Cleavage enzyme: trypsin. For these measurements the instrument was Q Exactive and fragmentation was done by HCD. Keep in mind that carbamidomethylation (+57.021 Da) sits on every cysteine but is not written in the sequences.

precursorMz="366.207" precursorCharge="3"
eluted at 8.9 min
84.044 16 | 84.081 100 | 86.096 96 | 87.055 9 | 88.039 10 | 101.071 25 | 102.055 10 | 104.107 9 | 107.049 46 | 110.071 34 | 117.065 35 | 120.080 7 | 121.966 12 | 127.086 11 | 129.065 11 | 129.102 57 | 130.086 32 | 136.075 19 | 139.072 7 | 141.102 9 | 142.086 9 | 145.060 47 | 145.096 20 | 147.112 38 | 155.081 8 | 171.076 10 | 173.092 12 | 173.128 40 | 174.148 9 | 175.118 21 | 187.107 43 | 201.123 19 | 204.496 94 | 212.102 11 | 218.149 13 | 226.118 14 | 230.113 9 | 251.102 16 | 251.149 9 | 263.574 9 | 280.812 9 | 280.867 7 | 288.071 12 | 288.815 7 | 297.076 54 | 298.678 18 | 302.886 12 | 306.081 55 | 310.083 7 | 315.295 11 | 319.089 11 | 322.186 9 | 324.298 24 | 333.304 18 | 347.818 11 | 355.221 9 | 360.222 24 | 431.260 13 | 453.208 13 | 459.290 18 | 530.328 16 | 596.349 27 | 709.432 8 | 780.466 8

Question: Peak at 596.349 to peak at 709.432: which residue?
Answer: The difference is 113.083, which corresponds to leucine or isoleucine (L/I), residue mass 113.084.

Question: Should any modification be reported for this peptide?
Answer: None to report.

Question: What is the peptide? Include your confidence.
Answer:
- SGATALHVAAAK - high

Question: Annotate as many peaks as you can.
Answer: 84.08 (imm. K-NH3), 86.10 (imm. L/I), 110.07 (imm. H), 117.07 (a2+), 129.10 (y1-H2O+), 130.09 (y1-NH3+), 145.06 (b2+), 145.10 (y3++), 147.11 (y1+), 201.12 (y2-NH3+), 212.10 (int(GAT-H2O)), 218.15 (y2+), 230.11 (int(GAT)), 298.68 (y6++), 322.19 (int(ALH)), 355.22 (y7++), 360.22 (y4+), 459.29 (y5+), 596.35 (y6+), 709.43 (y7+), 780.47 (y8+)